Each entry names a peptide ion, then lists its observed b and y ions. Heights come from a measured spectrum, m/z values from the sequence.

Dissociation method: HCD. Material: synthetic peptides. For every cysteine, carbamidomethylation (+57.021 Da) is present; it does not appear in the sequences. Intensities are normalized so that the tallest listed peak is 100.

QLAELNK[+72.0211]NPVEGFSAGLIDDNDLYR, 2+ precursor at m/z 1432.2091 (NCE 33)
175.119,45.1% = y1
242.150,32.5% = b2
313.187,22.3% = b3
338.182,14.8% = y2
442.230,30.4% = b4
451.266,67.2% = y3
566.293,12.5% = y4
669.357,14.1% = b6
680.336,87.1% = y5
795.363,100.0% = y6
869.473,9.3% = b7
910.390,64.8% = y7
983.516,13.6% = b8
1023.474,33.2% = y8
1136.558,13.0% = y9
1193.580,62.2% = y10
1264.617,39.7% = y11
1351.649,72.1% = y12
1498.717,28.5% = y13
1555.739,77.6% = y14
1684.781,36.0% = y15
1880.902,79.2% = y17
1994.945,25.1% = y18

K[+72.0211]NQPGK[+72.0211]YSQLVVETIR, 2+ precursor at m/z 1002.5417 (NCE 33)
175.119,17.3% = y1
288.203,4.8% = y2
315.166,49.4% = b2
389.251,12.1% = y3
443.225,40.4% = b3
518.293,13.2% = y4
597.299,2.8% = b5
617.362,17.3% = y5
716.430,15.7% = y6
781.433,9.1% = y13++
797.415,3.4% = b6
829.514,9.8% = y7
957.573,7.7% = y8
960.479,3.2% = b7
1044.605,37.5% = y9
1207.668,45.4% = y10
1407.784,6.5% = y11
1464.806,13.2% = y12
1561.858,100.0% = y13
1689.917,5.8% = y14

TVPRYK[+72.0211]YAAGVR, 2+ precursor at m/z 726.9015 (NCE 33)
175.119,77.5% = y1
201.123,100.0% = b2
298.176,5.8% = b3
331.209,20.4% = y3
402.246,16.3% = y4
473.283,26.1% = y5
590.311,13.7% = b10++
636.346,51.0% = y6
836.462,20.5% = y7
999.526,45.5% = y8
1179.616,19.8% = b10

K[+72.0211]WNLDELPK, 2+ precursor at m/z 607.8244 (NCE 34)
147.113,15.9% = y1
244.166,100.0% = y2
357.250,13.2% = y3
387.203,24.1% = b2
486.292,11.2% = y4
501.246,16.9% = b3
601.319,12.7% = y5
614.330,5.2% = b4
714.403,13.3% = y6
729.357,3.9% = b5
828.446,64.6% = y7
858.399,5.1% = b6
971.483,2.5% = b7
1014.525,31.7% = y8
1068.536,0.7% = b8

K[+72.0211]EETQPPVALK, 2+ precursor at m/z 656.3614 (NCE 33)
147.113,8.6% = y1
260.197,7.3% = y2
330.166,31.8% = b2
331.234,12.6% = y3
344.661,0.6% = b5++
393.187,2.1% = b6++
430.302,1.8% = y4
441.714,0.7% = b7++
459.209,21.1% = b3
527.355,9.9% = y5
560.256,5.9% = b4
624.408,100.0% = y6
688.315,6.6% = b5
752.466,4.2% = y7
785.368,1.6% = b6
853.514,14.6% = y8
981.489,0.9% = b8
982.557,31.0% = y9
1052.526,1.2% = b9
1111.599,14.7% = y10

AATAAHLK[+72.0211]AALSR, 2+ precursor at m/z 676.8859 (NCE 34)
143.081,35.2% = b2
175.119,28.8% = y1
244.129,100.0% = b3
315.166,5.0% = b4
454.253,2.6% = b9++
907.500,4.2% = b9
978.537,3.6% = b10
1091.621,3.6% = b11

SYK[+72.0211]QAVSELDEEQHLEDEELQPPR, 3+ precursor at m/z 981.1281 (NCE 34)
175.119,100.0% = y1
251.103,9.9% = b2
272.172,10.2% = y2
369.224,50.9% = y3
451.219,24.7% = b3
483.232,9.6% = b8++
497.283,19.8% = y4
681.836,9.2% = y11++
868.452,16.3% = y7
932.421,10.1% = y15++
983.479,16.9% = y8
1097.001,26.2% = y18++
1112.522,32.7% = y9
1182.053,15.8% = y20++
1225.606,36.5% = y10
1362.665,24.0% = y11
1619.766,10.4% = y13

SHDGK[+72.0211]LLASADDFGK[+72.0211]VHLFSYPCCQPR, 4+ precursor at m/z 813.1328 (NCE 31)
175.119,51.9% = y1
225.098,13.5% = b2
272.172,23.7% = y2
340.125,1.6% = b3
355.677,20.2% = b6++
400.230,10.3% = y3
412.219,15.0% = b7++
447.738,6.7% = b8++
477.225,1.9% = b13+++
526.772,3.3% = b10++
534.224,0.6% = y8++
597.263,47.0% = b5
664.300,1.6% = y10++
679.341,1.5% = b18+++
710.347,100.0% = b6
782.363,2.3% = y12++
823.431,28.7% = b7
847.395,1.2% = y21+++
894.468,18.0% = b8
980.408,2.8% = y7
981.500,4.5% = b9
984.466,1.1% = y15++
993.453,13.4% = b25+++
1009.144,4.3% = y25+++
1041.980,5.9% = y16++
1052.537,0.7% = b10
1099.493,43.0% = y17++
1429.659,2.4% = b13
1486.681,4.8% = b14
1581.742,1.6% = y26++

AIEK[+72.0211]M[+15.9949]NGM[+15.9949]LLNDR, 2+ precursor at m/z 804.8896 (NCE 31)
175.119,83.4% = y1
185.128,82.9% = b2
290.146,25.8% = y2
314.171,12.2% = b3
404.189,100.0% = y3
416.697,0.6% = b7++
514.287,22.3% = b4
517.273,60.7% = y4
548.250,11.1% = y9++
630.357,43.0% = y5
648.308,25.8% = y10++
661.323,5.5% = b5
712.829,4.1% = y11++
769.371,4.6% = y12++
775.365,3.5% = b6
777.392,7.3% = y6
832.387,3.1% = b7
834.414,55.2% = y7
948.457,54.8% = y8
979.422,2.2% = b8
1092.506,0.4% = b9
1095.492,52.7% = y9
1205.590,0.8% = b10
1295.608,16.4% = y10
1424.651,11.3% = y11

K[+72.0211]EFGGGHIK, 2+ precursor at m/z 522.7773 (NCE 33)
147.113,11.1% = y1
260.197,7.8% = y2
284.664,0.4% = y6++
330.166,32.1% = b2
358.198,1.0% = y7++
393.182,6.2% = b7++
397.256,5.3% = y3
449.725,0.6% = b8++
454.277,3.5% = y4
477.234,10.5% = b3
511.299,7.8% = y5
534.256,0.2% = b4
568.320,35.9% = y6
648.299,2.9% = b6
715.389,100.0% = y7
785.358,10.3% = b7
844.431,33.4% = y8
898.442,2.6% = b8

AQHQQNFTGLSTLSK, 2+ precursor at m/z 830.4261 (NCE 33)
147.113,41.2% = y1
234.145,100.0% = y2
337.162,81.8% = b3
347.229,34.6% = y3
448.277,34.1% = y4
465.220,49.8% = b4
506.733,20.7% = b9++
535.309,51.0% = y5
593.279,19.5% = b5
648.393,17.2% = y6
705.414,34.9% = y7
707.322,14.7% = b6
730.878,94.0% = y13++
806.462,38.8% = y8
854.390,16.2% = b7
1012.460,26.6% = b9
1067.573,31.7% = y10
1125.544,22.5% = b10
1195.632,52.2% = y11
1323.690,35.8% = y12
1460.749,20.8% = y13

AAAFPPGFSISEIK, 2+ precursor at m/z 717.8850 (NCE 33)
143.081,24.5% = b2
147.113,14.3% = y1
214.119,65.8% = b3
260.197,11.6% = y2
361.187,4.8% = b4
458.240,3.3% = b5
476.271,5.3% = y4
489.269,20.8% = y9++
537.795,73.1% = y10++
676.388,5.3% = y6
880.477,13.0% = y8
959.499,3.4% = b10
977.530,46.4% = y9
1074.583,100.0% = y10
1221.651,3.3% = y11

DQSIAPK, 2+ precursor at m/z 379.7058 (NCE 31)
147.113,22.3% = y1
214.647,1.2% = y4++
244.093,34.0% = b2
244.166,100.0% = y2
315.203,45.3% = y3
322.192,7.0% = y6++
331.125,5.2% = b3
428.287,11.0% = y4
444.209,1.9% = b4
515.246,0.6% = b5
515.319,79.7% = y5
643.377,0.9% = y6